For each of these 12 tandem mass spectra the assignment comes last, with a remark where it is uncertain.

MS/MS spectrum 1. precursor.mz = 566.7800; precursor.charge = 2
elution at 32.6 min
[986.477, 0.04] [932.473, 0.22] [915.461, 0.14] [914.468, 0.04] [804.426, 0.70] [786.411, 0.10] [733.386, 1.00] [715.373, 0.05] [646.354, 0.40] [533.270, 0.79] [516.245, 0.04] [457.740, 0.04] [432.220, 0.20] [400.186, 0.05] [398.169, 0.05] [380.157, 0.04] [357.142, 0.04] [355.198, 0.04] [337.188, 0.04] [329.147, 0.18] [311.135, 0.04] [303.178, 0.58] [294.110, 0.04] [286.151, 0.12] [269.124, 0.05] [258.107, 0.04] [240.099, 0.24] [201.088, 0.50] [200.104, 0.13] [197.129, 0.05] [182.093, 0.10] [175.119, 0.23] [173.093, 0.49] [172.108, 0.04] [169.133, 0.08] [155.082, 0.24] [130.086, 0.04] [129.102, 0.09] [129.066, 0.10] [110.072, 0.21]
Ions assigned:
175.119  y1
303.178  y2
432.220  y3
533.270  y4
646.354  y5
733.386  y6
804.426  y7
201.088  b2
329.147  b3
400.186  b4
286.151  y2-NH3
516.245  y4-NH3
715.373  y6-H2O
786.411  y7-H2O
914.468  y8-H2O
915.461  y8-NH3
457.740  y8-H2O 2+
311.135  b3-H2O
173.093  a2
172.108  internal-QA-CO
200.104  internal-QA
258.107  internal-Q(deam)Q
Interpretation: AQ(deam)QASLTEQR (fairly confident, 90%)
Modified residues: deamidation on Q2
Monoisotopic mass: 1131.5520 Da
Precursor error: -5.8 ppm
Protein: Rap1 GTPase-GDP dissociation stimulator 1 (RAP1GDS1, P52306)
Order not shown by the fragments: A1-Q2

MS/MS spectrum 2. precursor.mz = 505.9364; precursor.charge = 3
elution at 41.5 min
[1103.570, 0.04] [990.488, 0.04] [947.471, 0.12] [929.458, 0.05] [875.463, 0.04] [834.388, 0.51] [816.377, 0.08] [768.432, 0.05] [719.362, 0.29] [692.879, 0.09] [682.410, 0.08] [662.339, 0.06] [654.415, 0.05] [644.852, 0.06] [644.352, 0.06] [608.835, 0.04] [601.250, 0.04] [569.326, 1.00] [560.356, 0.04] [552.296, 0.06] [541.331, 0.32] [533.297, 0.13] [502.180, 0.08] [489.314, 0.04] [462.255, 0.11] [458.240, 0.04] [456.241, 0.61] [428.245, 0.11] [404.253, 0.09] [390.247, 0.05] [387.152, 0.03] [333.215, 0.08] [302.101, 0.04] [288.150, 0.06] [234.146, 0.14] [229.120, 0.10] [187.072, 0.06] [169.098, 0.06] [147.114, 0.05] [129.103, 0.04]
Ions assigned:
147.114  y1
234.146  y2
333.215  y3
404.253  y4
533.297  y5
662.339  y6
719.362  y7
834.388  y8
947.471  y9
288.150  b2
456.241  b4
569.326  b5
682.410  b6
129.103  y1-H2O
816.377  y8-H2O
929.458  y9-H2O
552.296  b5-NH3
428.245  a4
541.331  a5
654.415  a6
169.098  internal-PA
187.072  internal-GE
229.120  internal-LD
302.101  internal-DGE
387.152  internal-GEEA
Interpretation: RMPAILDGEEAVSK (confident, 99%)
Modified residues: none
Monoisotopic mass: 1514.7763 Da
Precursor error: +7.3 ppm
Protein: Abasic site processing protein HMCES (HMCES, Q96FZ2)
Order not shown by the fragments: R1-M2, P3-A4

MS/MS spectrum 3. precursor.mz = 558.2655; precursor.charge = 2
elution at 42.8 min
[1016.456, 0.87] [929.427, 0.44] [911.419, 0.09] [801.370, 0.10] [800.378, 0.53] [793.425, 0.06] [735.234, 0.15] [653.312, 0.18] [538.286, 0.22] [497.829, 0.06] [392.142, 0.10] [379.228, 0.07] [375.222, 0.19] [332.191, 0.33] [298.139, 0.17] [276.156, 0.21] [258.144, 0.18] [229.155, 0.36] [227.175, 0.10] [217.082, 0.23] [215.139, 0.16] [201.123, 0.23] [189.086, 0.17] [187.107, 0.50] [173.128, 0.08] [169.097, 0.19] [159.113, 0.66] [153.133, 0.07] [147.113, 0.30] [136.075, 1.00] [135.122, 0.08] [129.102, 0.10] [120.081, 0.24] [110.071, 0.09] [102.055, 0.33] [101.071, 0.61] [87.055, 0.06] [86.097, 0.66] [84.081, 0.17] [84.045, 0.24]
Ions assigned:
147.113  y1
276.156  y2
375.222  y3
538.286  y4
653.312  y5
800.378  y6
929.427  y7
1016.456  y8
187.107  b2
129.102  y1-H2O
258.144  y2-H2O
911.419  y7-H2O
169.097  b2-H2O
298.139  b3-H2O
159.113  a2
189.086  internal-SE-CO
217.082  internal-SE
392.142  internal-EFD
84.045  imm E-H2O
84.081  imm K-NH3
102.055  imm E
120.081  imm F
136.075  imm Y
Interpretation: VSEFDYVEK (confident, 99%)
Modified residues: none
Monoisotopic mass: 1114.5183 Da
Precursor error: -1.6 ppm
Protein: Aminopeptidase N (ANPEP, P15144)
Order not shown by the fragments: none

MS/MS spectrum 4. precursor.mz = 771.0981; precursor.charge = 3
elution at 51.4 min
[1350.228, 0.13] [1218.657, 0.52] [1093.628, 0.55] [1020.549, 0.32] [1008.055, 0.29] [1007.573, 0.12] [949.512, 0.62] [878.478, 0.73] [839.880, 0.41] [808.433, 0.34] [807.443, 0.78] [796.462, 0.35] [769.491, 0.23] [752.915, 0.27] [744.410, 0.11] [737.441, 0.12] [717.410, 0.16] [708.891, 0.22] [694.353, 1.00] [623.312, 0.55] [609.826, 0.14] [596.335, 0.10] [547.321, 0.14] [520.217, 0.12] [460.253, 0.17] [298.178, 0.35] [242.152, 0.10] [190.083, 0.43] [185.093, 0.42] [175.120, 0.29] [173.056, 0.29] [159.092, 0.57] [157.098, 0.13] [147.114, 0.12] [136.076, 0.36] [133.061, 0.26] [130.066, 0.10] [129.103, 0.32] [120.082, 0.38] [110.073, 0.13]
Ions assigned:
175.120  y1
460.253  y4
623.312  y5
694.353  y6
807.443  y7
878.478  y8
949.512  y9
1020.549  y10
717.410  b14 2+
136.076  imm Y
Interpretation: (ac)-GLKVLPIINEATAAAIAYGLDR (fairly confident, 90%)
Modified residues: acetylation on the N-terminus
Monoisotopic mass: 2310.2947 Da
Precursor error: -9.6 ppm
Protein: Putative heat shock 70 kDa protein 7 (HSPA7, P48741)
Order not shown by the fragments: G1-T12, G19-D21

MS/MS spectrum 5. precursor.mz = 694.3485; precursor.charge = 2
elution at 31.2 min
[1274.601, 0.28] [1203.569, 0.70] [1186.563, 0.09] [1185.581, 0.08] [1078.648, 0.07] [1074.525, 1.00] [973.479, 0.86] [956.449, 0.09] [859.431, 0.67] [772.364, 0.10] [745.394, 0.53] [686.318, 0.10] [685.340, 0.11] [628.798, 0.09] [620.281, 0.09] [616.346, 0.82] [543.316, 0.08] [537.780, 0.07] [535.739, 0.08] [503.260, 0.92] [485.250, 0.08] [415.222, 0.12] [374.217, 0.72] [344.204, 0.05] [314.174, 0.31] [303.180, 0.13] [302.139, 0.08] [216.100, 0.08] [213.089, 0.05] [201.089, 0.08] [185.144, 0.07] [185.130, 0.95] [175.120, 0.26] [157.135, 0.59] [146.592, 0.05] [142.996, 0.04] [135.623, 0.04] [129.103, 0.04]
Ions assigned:
175.120  y1
303.180  y2
374.217  y3
503.260  y4
616.346  y5
745.394  y6
859.431  y7
973.479  y8
1074.525  y9
1203.569  y10
1274.601  y11
185.130  b2
314.174  b3
415.222  b4
485.250  y4-H2O
956.449  y8-NH3
628.798  y11-H2O 2+
157.135  a2
685.340  precursor-H2O 2+
201.089  internal-AE
216.100  internal-TN
302.139  internal-AET
Interpretation: IAETNNELEAQR (confident, 99%)
Modified residues: none
Monoisotopic mass: 1386.6739 Da
Precursor error: +6.1 ppm
Protein: Tektin-2 (TEKT2, Q9UIF3)
Order not shown by the fragments: none

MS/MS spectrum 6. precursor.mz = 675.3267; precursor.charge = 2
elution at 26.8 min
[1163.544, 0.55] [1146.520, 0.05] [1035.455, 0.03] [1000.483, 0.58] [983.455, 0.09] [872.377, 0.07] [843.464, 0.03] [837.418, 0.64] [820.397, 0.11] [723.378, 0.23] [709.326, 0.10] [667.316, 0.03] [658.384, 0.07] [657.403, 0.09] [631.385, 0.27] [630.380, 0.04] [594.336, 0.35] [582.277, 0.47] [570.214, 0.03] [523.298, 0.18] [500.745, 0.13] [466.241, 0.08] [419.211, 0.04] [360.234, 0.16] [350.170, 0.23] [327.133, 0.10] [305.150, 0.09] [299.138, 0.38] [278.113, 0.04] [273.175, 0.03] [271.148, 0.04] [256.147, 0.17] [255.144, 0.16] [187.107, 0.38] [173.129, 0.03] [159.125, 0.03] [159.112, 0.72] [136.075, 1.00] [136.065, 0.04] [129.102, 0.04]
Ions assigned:
360.234  y3
523.298  y4
594.336  y5
723.378  y6
837.418  y7
419.211  y7 2+
1000.483  y8
500.745  y8 2+
1163.544  y9
582.277  y9 2+
187.107  b2
350.170  b3
129.102  y1-H2O
820.397  y7-NH3
983.455  y8-NH3
1146.520  y9-NH3
159.112  a2
278.113  internal-YN
299.138  internal-YY-CO
327.133  internal-YY
570.214  internal-YYNE
136.075  imm Y
Interpretation: SVYYNEAYGRK (confident, 99%)
Modified residues: none
Monoisotopic mass: 1348.6412 Da
Precursor error: -1.7 ppm
Protein: Tubulin beta-1 chain (TUBB1, Q9H4B7)
Order not shown by the fragments: S1-V2, G9-K11

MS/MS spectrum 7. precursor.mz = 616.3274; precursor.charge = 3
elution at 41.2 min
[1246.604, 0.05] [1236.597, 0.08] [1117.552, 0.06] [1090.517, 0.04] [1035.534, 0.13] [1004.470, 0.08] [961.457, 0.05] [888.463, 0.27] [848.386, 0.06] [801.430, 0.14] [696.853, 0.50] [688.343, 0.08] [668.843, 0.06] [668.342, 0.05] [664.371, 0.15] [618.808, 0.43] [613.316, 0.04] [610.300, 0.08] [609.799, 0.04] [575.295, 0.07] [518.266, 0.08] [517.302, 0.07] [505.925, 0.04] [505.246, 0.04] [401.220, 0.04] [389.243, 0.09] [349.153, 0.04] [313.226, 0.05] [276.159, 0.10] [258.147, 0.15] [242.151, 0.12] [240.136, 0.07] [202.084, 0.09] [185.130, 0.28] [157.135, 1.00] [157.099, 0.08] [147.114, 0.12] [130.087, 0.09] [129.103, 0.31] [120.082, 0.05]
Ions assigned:
147.114  y1
276.159  y2
389.243  y3
517.302  y4
664.371  y5
801.430  y6
401.220  y6 2+
888.463  y7
1035.534  y8
518.266  y8 2+
575.295  y9 2+
618.808  y10 2+
668.342  y11 2+
696.853  y12 2+
129.103  y1-H2O
130.087  y1-NH3
258.147  y2-H2O
609.799  y10-H2O 2+
610.300  y10-NH3 2+
688.343  y12-NH3 2+
157.099  internal-GV
157.135  internal-AL-CO
185.130  internal-AL
202.084  internal-SN
242.151  internal-QI
313.226  internal-KAL
349.153  internal-SNF
120.082  imm F
668.843  y11 2+ iso1
Interpretation: (carb)-VKALGVSNFSHFQIEK (fairly confident, 90%)
Modified residues: carbamylation on the N-terminus
Monoisotopic mass: 1845.9737 Da
Precursor error: -7.2 ppm
Protein: Aldo-keto reductase family 1 member B10 (AKR1B10, O60218)
Order not shown by the fragments: V1-L4

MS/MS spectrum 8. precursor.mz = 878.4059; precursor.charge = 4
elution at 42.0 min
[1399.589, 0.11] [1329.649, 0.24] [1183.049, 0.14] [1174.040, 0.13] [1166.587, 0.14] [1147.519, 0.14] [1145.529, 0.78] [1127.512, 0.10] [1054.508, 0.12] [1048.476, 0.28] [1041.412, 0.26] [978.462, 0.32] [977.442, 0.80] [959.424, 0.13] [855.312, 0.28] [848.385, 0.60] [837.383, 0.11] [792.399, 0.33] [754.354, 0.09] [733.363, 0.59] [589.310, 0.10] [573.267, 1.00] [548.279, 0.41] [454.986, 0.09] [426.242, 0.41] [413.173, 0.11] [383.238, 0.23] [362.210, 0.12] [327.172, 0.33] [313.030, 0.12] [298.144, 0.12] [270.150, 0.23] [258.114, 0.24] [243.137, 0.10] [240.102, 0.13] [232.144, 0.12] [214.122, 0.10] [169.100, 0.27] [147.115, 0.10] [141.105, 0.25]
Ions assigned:
147.115  y1
362.210  y3
548.279  y5
733.363  y7
848.385  y8
977.442  y9
1048.476  y10
1145.529  y11
573.267  y11 2+
837.383  y16 2+
959.424  y9-H2O
1127.512  y11-H2O
298.144  internal-PAE
413.173  internal-PAED
Interpretation: RQTMAEVFEKEQSIC(cam)AAEEQPAEDGQGETNK (tentative, 60%)

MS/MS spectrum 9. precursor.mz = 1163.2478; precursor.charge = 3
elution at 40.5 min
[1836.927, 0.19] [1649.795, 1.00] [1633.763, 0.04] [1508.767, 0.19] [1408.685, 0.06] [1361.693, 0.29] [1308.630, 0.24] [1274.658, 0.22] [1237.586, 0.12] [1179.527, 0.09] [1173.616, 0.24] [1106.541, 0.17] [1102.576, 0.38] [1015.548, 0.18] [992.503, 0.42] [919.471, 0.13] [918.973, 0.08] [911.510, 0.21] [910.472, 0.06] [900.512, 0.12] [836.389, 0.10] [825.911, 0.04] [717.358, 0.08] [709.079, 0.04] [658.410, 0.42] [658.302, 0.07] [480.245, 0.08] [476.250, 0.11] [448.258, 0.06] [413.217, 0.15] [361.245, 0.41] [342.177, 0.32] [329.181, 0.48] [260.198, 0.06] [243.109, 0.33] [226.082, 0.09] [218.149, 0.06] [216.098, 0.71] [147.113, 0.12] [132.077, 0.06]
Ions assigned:
147.113  y1
218.149  y2
480.245  y4
992.503  y9
1106.541  y10
1237.586  y11
1308.630  y12
1649.795  y15
342.177  internal-NQV
Interpretation: SYVAFTDTERLIGDAAKNQVAMNPTNTVFDAK (fairly confident, 90%)
Modified residues: none
Monoisotopic mass: 3486.7089 Da
Precursor error: +3.6 ppm
Protein: Heat shock cognate 71 kDa protein (HSPA8, P11142)
Order not shown by the fragments: S1-K17, N18-V20, P24-V28, F29-D30

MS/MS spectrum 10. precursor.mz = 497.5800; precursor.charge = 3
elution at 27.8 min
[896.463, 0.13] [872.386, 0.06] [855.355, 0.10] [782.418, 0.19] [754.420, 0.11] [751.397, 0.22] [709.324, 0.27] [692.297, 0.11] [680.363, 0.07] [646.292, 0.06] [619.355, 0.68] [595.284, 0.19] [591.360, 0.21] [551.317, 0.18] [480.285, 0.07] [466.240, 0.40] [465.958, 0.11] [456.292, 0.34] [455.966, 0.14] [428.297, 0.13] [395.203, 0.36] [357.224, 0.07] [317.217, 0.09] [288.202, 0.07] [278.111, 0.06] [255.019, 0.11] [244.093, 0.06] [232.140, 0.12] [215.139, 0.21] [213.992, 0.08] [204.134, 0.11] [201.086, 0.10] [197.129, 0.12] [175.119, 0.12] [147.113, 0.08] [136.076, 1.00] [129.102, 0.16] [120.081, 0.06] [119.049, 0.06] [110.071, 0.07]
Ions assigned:
175.119  y1
232.140  y2
395.203  y3
466.240  y4
595.284  y5
709.324  y6
872.386  y7
357.224  b3
456.292  b4
619.355  b5
782.418  b6
896.463  b7
692.297  y6-NH3
855.355  y7-NH3
428.297  a4
591.360  a5
754.420  a6
201.086  internal-EA
244.093  internal-NE
278.111  internal-YN
136.076  imm Y
Interpretation: RISVYYNEAYGR (fairly confident, 90%)
Modified residues: none
Monoisotopic mass: 1489.7314 Da
Precursor error: -8.8 ppm
Protein: Tubulin beta-1 chain (TUBB1, Q9H4B7)
Order not shown by the fragments: R1-S3

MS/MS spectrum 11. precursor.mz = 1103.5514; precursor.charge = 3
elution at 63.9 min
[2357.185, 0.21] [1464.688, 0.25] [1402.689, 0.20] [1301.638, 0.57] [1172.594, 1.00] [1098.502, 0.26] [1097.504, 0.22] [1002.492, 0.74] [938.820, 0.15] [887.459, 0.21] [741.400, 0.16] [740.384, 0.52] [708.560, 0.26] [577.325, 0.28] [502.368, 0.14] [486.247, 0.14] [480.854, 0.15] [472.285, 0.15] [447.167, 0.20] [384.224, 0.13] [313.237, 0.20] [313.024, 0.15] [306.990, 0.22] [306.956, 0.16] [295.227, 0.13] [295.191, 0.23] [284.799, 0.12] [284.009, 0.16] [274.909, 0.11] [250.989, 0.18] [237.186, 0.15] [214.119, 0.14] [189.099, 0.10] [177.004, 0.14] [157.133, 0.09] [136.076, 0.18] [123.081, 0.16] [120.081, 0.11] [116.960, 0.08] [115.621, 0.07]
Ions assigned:
577.325  y5
740.384  y6
887.459  y7
1002.492  y8
1172.594  y10
1301.638  y11
1464.688  y12
120.081  imm F
136.076  imm Y
Interpretation: KRTLSSSTQANLEIDSLYEGIDFYTSITR (fairly confident, 90%)
Modified residues: none
Monoisotopic mass: 3307.6572 Da
Precursor error: -7.5 ppm
Protein: Heat shock 70 kDa protein 1-like (HSPA1L, P34931)
Order not shown by the fragments: K1-L17, G20-I21, T25-R29

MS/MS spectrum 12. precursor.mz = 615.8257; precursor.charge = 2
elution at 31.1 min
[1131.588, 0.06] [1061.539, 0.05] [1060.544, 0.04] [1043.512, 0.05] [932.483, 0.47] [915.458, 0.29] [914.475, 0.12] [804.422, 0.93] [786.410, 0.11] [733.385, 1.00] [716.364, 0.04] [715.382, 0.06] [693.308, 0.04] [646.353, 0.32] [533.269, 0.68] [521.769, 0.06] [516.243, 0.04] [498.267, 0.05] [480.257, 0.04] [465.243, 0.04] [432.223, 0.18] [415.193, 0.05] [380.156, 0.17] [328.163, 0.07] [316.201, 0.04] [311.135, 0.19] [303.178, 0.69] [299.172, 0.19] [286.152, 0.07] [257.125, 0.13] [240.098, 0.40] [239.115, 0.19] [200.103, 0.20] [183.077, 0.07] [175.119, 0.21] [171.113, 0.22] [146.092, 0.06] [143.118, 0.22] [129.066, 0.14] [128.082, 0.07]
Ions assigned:
175.119  y1
303.178  y2
432.223  y3
533.269  y4
646.353  y5
733.385  y6
804.422  y7
932.483  y8
1060.544  y9
1131.588  y10
171.113  b2
299.172  b3
498.267  b5
286.152  y2-NH3
415.193  y3-NH3
516.243  y4-NH3
716.364  y6-NH3
786.410  y7-H2O
914.475  y8-H2O
915.458  y8-NH3
1043.512  y9-NH3
521.769  y9-H2O 2+
480.257  b5-H2O
143.118  a2
200.103  internal-AQ
257.125  internal-QQ
328.163  internal-AQQ
1061.539  y9 iso1
Interpretation: VAQQASLTEQR (confident, 99%)
Modified residues: none
Monoisotopic mass: 1229.6364 Da
Precursor error: +0.4 ppm
Protein: Rap1 GTPase-GDP dissociation stimulator 1 (RAP1GDS1, P52306)
Order not shown by the fragments: none

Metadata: organism=Homo sapiens. The experiment used HCD for fragmentation.